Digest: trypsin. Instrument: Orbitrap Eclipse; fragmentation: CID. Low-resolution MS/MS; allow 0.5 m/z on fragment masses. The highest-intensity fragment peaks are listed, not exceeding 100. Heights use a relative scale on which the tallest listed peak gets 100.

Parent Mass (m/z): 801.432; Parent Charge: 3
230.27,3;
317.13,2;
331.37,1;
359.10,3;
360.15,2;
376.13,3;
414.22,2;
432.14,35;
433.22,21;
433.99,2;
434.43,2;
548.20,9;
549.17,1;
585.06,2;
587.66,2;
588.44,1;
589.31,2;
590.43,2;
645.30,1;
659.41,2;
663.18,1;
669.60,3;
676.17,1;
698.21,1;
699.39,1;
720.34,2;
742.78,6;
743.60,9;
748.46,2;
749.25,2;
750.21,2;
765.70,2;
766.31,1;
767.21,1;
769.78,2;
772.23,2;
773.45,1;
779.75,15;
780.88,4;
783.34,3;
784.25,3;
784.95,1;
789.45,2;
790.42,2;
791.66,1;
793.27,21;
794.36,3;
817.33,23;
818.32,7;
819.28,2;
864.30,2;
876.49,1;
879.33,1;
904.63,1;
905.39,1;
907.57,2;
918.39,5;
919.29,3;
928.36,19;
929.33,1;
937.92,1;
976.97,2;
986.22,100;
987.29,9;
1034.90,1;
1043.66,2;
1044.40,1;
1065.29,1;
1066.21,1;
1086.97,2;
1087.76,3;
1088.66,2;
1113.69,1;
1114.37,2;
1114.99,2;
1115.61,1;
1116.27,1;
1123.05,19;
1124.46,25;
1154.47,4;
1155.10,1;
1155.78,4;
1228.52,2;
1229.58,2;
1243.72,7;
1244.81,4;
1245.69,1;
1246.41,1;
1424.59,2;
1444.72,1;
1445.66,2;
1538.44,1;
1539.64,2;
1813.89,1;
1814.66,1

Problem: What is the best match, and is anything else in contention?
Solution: [TMT6plex]-SDPFLEFYK[TMT6plex]PGDDGK[TMT6plex] 0.99

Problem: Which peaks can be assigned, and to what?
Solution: 376.13 -> y1 | 433.22 -> y2 | 548.20 -> y3 | 817.33 -> y6 | 587.66 -> y7 2+ | 669.60 -> y8 2+ | 742.78 -> y9 2+ | 986.22 -> y13 2+ | 432.14 -> b2 | 918.39 -> b6 | 793.27 -> b9 2+ | 359.10 -> y1-NH3 | 928.36 -> b12 2+ or y12-H2O 2+ | 549.17 -> y3 M+1 | 818.32 -> y6 M+1 | 919.29 -> b6 M+1

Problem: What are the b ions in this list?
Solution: b2, b6 and b9.